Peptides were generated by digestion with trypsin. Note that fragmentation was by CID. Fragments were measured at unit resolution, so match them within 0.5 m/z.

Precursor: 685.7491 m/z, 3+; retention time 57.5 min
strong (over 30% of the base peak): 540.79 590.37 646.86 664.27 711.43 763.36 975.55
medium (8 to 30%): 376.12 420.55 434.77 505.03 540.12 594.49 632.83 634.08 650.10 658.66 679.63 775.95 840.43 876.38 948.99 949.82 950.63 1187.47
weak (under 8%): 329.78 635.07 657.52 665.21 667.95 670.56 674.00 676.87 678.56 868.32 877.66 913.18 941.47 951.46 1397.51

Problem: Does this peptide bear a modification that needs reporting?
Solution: Yes. To report: a TMT 6/10/11-plex tag on the N-terminus, a TMT 6/10/11-plex tag on K2 and a TMT 6/10/11-plex tag on K12.

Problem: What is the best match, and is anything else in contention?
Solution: [+229.1629]-AK[+229.1629]PLPDVLEEEK[+229.1629], probability 99%

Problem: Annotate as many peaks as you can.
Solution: 329.78 b2(2+) | 376.12 y1 | 434.77 b4(2+) | 505.03 y2 | 540.79 b6(2+) | 590.37 b7(2+) | 594.49 y8(2+) | 634.08 y3 | 635.07 y3 13C | 646.86 b8(2+) | 679.63 parent-H2O(3+) | 711.43 b9(2+) | 763.36 y4 | 775.95 b10(2+) | 840.43 b11(2+) or a4 | 868.32 b4 | 876.38 y5 | 975.55 y6 | 1187.47 y8 | 1397.51 y10

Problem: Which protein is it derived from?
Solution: Transmembrane protein 192 (Tmem192, Q9CXT7), residues 200 to 211.